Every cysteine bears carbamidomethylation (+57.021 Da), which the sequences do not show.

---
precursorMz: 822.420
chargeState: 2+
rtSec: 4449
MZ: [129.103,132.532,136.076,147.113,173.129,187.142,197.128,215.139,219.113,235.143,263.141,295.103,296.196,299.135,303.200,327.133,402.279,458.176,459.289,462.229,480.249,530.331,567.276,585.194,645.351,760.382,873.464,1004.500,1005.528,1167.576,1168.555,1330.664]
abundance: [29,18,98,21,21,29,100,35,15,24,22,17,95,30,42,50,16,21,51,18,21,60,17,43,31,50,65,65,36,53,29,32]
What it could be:
  LTVYYMIDDAGVGVK (near certain)
Elemental formula: C75H118N16O23S
Explained intensity: 73%
Cleavages seen: 11 of 14
Precursor neutral mass: 1642.825 Da
Peak labels:
- 147.113: y1 +K
- 303.200: y3 +GV
- 402.279: y4 +V
- 459.289: y5 +G
- 530.331: y6 +A
- 645.351: y7 +D
- 760.382: y8 +D
- 873.464: y9 +I
- 1004.500: y10 +M
- 1167.576: y11 +Y
- 215.139: b2 +LT
- 129.103: y1-18
- 197.128: b2-18
- 296.196: b3-18
- 187.142: a2
- 327.133: internal YY
- 458.176: internal YYM
- 136.076: Y immonium

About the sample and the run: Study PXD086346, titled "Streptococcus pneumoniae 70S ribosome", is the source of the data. Source organism: Streptococcus pneumoniae TIGR4. Sample details: strain: TIGR4; material: purified 70S ribosome; genotype: wild type; extract: in-gel trypsin digest, three gel slices. Peptides were generated by digestion with trypsin. The spectra were recorded on Q Exactive HF.